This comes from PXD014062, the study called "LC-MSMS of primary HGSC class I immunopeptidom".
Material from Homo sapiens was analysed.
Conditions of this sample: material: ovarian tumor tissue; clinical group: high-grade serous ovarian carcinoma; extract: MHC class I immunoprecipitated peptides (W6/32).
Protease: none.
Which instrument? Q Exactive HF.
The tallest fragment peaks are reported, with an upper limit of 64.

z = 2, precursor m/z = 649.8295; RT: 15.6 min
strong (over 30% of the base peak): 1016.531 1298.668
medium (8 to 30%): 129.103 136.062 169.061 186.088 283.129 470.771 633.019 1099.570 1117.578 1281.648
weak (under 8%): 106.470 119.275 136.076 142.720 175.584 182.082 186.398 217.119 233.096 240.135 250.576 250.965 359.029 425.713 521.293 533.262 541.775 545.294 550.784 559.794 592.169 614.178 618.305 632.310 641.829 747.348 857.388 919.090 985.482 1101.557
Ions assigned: 182.082 is y(1) +Y | 283.129 is y(2) +T | 857.388 is y(7) | 985.482 is y(8) +K | 186.088 is b(2) +GQ | 1016.531 is b(9) | 1117.578 is b(10) +T | 169.061 is b(2)-NH3 | 1099.570 is b(10)-H2O | 550.784 is b(10)-NH3^2 | 136.076 is imm Y
Peptide call: GQKKKNSNMTY
Conf.: almost certain, 99%
Could also be: n/a
Chemical formula: C54H91N17O18S | Bond coverage: 5 of 10 | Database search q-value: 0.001 | Protein's organism: Homo sapiens